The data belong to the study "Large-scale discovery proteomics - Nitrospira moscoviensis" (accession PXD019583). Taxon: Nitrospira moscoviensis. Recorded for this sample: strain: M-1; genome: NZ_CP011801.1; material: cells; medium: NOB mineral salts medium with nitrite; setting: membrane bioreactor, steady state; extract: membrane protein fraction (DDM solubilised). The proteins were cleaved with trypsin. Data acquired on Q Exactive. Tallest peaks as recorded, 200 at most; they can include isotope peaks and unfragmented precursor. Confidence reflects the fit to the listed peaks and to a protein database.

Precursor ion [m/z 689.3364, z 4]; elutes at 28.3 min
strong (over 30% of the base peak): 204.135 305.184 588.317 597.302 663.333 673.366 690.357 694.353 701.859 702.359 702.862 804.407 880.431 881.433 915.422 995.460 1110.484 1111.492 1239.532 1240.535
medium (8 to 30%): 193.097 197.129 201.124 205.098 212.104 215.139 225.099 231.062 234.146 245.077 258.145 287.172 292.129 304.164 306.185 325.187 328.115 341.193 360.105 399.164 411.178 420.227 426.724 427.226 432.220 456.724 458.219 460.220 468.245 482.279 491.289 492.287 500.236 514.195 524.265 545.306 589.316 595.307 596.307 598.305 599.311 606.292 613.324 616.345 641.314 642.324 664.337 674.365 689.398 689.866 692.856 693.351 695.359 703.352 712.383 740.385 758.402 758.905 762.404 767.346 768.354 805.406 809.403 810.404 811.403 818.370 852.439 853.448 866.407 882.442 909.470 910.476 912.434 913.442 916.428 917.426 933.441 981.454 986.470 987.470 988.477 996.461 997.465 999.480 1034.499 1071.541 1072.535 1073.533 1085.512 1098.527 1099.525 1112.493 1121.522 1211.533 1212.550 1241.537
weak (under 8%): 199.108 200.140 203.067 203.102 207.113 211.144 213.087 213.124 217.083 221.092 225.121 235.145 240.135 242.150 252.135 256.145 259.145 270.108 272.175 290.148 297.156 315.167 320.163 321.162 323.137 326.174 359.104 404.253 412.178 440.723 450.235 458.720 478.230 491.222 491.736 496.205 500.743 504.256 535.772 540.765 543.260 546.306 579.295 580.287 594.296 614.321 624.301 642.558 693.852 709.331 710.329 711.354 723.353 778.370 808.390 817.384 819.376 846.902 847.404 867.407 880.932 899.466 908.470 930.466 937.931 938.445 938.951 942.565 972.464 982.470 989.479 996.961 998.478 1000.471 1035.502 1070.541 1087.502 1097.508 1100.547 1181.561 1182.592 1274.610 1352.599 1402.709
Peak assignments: a2 197.129, VT internal 201.124, DS internal 203.067, y2 204.135, b2-H2O 207.113, IP internal 211.144, DP internal 213.087, LT internal 215.139, DE-CO internal 217.083, b2 225.121, DD internal 231.062, VTG-H2O internal 240.135, DE internal 245.077, VTG internal 258.145, y3-H2O 287.172, b5-H2O++ 290.148, y3 305.184, y3 13C 306.185, b3 326.174, PSR internal 341.193, DDE internal 360.105, y4 404.253, b7++ 440.723, y9++ 450.235, y13+++ 468.245, b4 482.279, y5 491.289, PSRY internal 504.256, DPWD internal 514.195, b5-H2O 579.295, b5 597.302, b5 13C 598.305, b5 13C2 599.311, PSRYH internal 641.314, y7 663.333, y7 13C 664.337, y13-H2O++ 692.856, y13-NH3++ 693.351, y13-NH3++ 13C 693.852, b6 694.353, b6 13C 695.359, y13++ 701.859, y13++ 13C 702.359, y13++ 13C2 702.862, PSRYHV internal 740.385, y14++ 758.402, y14++ 13C 758.905, y8 762.404, b21+++ 817.384, b14++ 846.902, b14++ 13C 847.404, a7 852.439, a7 13C 853.448, b7 880.431, b7 13C 881.433, b7 13C2 882.442, y9 899.466, b8 995.460, b8 13C 996.461, b8 13C2 997.465, b9 1110.484, b9 13C 1111.492, b9 13C2 1112.493, a10 1211.533, b10 1239.532, b10 13C 1240.535, b10 13C2 1241.537, b11 1352.599, y13 1402.709
Best candidate: [Gln->pyro-Glu]-QLTRDPWDDEIPSRYHVGDSVTGK
Assignment confidence: 99%
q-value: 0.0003
Protein match: Small ribosomal subunit protein bS1 (rpsA, A0A0K2G782)
Protein positions: 443-466
Observed mass: 2753.316 Da